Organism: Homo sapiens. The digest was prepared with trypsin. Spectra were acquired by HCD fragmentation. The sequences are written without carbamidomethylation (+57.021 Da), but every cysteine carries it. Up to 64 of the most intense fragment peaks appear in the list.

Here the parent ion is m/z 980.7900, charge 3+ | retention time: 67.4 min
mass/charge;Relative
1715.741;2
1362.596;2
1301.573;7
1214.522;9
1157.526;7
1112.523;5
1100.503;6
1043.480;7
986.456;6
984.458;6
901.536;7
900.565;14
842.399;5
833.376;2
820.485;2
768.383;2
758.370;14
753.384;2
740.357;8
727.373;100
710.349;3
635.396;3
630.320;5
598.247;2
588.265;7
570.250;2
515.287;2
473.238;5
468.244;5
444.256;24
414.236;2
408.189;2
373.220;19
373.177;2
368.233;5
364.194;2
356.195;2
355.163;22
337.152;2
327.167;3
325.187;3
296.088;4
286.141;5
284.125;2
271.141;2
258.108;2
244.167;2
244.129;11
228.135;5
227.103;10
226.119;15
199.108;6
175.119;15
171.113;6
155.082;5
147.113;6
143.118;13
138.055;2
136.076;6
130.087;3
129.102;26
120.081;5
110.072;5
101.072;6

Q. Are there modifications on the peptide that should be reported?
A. Yes, it is modified: deamidation on N6.

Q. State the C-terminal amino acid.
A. Arginine, i.e. R.

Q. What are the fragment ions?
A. 175.119 (y(1)+ +R) | 373.220 (y(3)+ +PT) | 444.256 (y(4)+ +A) | 727.373 (y(7)+ +PGE) | 364.194 (y(7)++) | 842.399 (y(8)+ +D) | 986.456 (y(10)+ +GS) | 1043.480 (y(11)+ +G) | 1100.503 (y(12)+ +G) | 1157.526 (y(13)+ +G) | 1214.522 (y(14)+ +G) | 1301.573 (y(15)+ +S) | 1715.741 (y(19)+) | 171.113 (b(2)+ +GI) | 286.141 (b(3)+ +D) | 414.236 (b(4)+ +K) | 515.287 (b(5)+ +T) | 630.320 (b(6)+ +N(deam)) | 758.370 (b(8)+ +GA) | 984.458 (b(10)+ +PE) | 1112.523 (b(11)+ +Q) | 356.195 (y(3)-NH3+) | 710.349 (y(7)-NH3+) | 570.250 (y(13)-H2O++) | 199.108 (b(4)-NH3++) | 740.357 (b(8)-H2O+) | 143.118 (a(2)+) | 155.082 (internal PG) | 226.119 (internal GAP) | 227.103 (internal PE) | 244.129 (internal DK) | 258.108 (internal EQ) | 284.125 (internal PGE) | 337.152 (internal PEQ-H2O) | 355.163 (internal PEQ) | 468.244 (internal PEQI) | 101.072 (imm(Q))

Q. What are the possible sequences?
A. GIDKTN(deam)GAPEQIGLDESGGGGGSDPGEAPTR 99%

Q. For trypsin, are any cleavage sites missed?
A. 1, namely after K4.